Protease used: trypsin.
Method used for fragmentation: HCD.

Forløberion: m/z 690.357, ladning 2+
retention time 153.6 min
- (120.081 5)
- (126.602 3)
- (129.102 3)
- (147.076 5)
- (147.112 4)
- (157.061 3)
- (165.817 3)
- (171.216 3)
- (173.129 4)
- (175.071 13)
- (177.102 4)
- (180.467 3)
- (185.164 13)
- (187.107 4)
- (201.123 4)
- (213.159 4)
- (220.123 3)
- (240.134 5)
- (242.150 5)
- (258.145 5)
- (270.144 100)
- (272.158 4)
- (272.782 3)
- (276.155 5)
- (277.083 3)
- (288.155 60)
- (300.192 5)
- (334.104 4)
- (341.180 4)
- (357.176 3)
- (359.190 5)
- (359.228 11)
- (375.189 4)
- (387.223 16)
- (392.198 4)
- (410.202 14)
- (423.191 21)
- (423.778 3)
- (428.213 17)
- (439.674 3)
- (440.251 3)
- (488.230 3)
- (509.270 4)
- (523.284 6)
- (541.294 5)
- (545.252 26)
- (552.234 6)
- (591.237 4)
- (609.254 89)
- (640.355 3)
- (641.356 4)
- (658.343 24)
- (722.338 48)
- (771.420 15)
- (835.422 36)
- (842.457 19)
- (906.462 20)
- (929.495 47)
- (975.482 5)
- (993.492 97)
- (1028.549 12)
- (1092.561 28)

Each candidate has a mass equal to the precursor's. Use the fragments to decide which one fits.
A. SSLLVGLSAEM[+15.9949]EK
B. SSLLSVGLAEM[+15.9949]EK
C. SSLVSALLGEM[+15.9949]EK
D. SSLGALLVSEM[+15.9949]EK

C

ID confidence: confident, 99%
Labelled peaks:
129.102 y1-H2O
147.076 a2
147.112 y1
157.061 b2-H2O
173.129 int SL-CO
175.071 b2
185.164 int LV-CO
187.107 int VS
201.123 int SL
213.159 int LV
258.145 y2-H2O
270.144 b3-H2O
272.158 int SAL
276.155 y2
277.083 int EM[+15.9949]
288.155 b3
300.192 int SLV
334.104 int GEM[+15.9949]
359.190 y3-CH4SO
359.228 a4
387.223 b4
423.191 y3
552.234 y4
609.254 y5
658.343 y6-CH4SO
722.338 y6
771.420 y7-CH4SO
835.422 y7
842.457 y8-CH4SO
906.462 y8
929.495 y9-CH4SO
975.482 y9-H2O
993.492 y9
1092.561 y10